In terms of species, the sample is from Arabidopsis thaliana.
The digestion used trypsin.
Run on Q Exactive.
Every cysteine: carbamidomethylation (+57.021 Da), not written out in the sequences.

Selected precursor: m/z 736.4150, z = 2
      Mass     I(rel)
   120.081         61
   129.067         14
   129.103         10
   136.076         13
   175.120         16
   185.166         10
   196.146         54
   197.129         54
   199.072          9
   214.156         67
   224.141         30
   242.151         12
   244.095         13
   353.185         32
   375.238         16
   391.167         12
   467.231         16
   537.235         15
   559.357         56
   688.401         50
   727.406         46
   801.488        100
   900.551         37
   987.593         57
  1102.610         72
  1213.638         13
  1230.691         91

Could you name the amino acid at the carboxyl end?
Arginine, R.

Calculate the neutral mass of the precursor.
1470.815 Da, which is the difference m/z − 1.00728 multiplied by 2.

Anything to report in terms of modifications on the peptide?
Nope.

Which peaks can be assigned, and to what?
175.120 (y1 +R) | 375.238 (y3 +LS) | 559.357 (y5 +AI) | 688.401 (y6 +E) | 801.488 (y7 +L) | 900.551 (y8 +V) | 987.593 (y9 +S) | 1102.610 (y10 +D) | 1230.691 (y11 +Q) | 242.151 (b2 +QI) | 1213.638 (y11-NH3) | 224.141 (b2-H2O) | 353.185 (b3-NH3) | 467.231 (b4-H2O) | 214.156 (a2) | 727.406 (p-H2O 2+) | 244.095 (int QD)

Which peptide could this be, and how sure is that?
QIQDSVLEAILSR, 99%

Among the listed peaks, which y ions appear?
y1, y3, y5, y6, y7, y8, y9, y10 and y11.

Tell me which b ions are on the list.
b2.

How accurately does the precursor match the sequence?
theoretical_mz=736.4094; error=+7.6 ppm.